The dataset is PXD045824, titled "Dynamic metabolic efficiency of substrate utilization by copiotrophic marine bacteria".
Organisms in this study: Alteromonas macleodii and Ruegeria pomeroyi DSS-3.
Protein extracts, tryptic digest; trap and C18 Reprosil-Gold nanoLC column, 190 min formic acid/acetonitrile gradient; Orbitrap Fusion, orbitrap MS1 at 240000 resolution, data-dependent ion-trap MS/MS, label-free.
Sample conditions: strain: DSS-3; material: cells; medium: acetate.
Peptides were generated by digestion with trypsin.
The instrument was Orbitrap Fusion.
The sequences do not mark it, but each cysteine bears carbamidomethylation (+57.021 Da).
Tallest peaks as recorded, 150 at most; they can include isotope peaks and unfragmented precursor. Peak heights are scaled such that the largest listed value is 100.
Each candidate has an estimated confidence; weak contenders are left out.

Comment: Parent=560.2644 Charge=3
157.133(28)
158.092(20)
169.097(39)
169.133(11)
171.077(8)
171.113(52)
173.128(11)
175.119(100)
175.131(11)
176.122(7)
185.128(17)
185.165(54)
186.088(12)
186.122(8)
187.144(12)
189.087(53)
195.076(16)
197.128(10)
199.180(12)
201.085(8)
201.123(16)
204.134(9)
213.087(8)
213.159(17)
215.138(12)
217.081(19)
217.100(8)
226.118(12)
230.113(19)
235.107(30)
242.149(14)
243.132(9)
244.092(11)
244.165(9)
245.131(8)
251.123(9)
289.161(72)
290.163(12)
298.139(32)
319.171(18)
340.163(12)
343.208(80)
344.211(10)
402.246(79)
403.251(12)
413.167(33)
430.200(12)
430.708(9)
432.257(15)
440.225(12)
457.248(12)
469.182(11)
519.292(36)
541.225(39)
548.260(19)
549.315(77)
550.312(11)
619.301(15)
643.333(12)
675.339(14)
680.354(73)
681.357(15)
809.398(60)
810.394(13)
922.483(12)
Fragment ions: 158.09 is y1-17, 175.12 is y1, 176.12 is y1 iso1, 189.09 is a2, 217.08 is b2, 289.16 is y3, 290.16 is y3 iso1, 298.14 is int PAE, 402.25 is y4, 403.25 is y4 iso1, 413.17 is int PAED, 541.23 is int PAEDQ, 549.32 is y5, 680.35 is y6, 681.36 is y6 iso1, 809.40 is y7, 810.39 is y7 iso1, 922.48 is y8
Peptide call: DTPAEDQLEMFLGGR [0.99]
PTMs: none | Molecular formula: C71H111N19O26S | Monoisotopic mass: 1677.7668 Da | Precursor error: +2.7 ppm | Cleavages seen: 8 of 14 | Species: Ruegeria pomeroyi | Precursor neutral mass: 1677.771 Da